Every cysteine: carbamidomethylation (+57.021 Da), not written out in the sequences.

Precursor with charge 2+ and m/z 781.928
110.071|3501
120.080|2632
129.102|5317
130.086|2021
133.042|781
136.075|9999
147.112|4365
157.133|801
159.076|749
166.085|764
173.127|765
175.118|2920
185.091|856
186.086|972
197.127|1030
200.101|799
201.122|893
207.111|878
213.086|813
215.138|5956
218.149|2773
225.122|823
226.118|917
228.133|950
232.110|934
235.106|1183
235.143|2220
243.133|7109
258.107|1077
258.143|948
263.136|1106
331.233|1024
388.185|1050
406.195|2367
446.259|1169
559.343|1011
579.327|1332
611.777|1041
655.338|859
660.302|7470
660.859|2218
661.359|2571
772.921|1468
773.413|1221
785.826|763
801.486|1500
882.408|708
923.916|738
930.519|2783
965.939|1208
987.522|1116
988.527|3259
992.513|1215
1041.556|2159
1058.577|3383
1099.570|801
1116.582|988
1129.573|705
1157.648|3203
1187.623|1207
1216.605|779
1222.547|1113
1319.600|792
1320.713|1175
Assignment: ELYVQENKLDLAK
Estimated confidence: confident
PTMs: none
Share of listed intensity explained: 62%
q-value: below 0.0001
From protein: 3'-phosphoadenosine 5'-phosphosulfate synthase 1 (PAPSS1, A0A671WZ79)
Location: 236-248
Taxon: Sparus aurata
Neutral mass: 1561.841 Da
Peak assignments:
m/z 147.112: y1
m/z 218.149: y2
m/z 331.233: y3
m/z 446.259: y4
m/z 559.343: y5
m/z 801.486: y7
m/z 930.519: y8
m/z 1058.577: y9
m/z 1157.648: y10
m/z 579.327: y10 2+
m/z 1320.713: y11
m/z 660.859: y11 2+
m/z 243.133: b2
m/z 406.195: b3
m/z 129.102: y1-H2O
m/z 130.086: y1-NH3
m/z 201.122: y2-NH3
m/z 1041.556: y9-NH3
m/z 225.122: b2-H2O
m/z 388.185: b3-H2O
m/z 1099.570: b9-H2O
m/z 215.138: a2
m/z 772.921: parent-H2O 2+
m/z 773.413: parent-NH3 2+
m/z 228.133: internal VQ
m/z 235.143: internal YV-CO
m/z 258.107: internal QE
m/z 263.136: internal YV
m/z 136.075: imm. Y
m/z 661.359: y11 2+ M+1

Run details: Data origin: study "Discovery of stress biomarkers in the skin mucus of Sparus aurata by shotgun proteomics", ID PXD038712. Material from Sparus aurata was analysed. The protease here was trypsin. MS used: Q Exactive.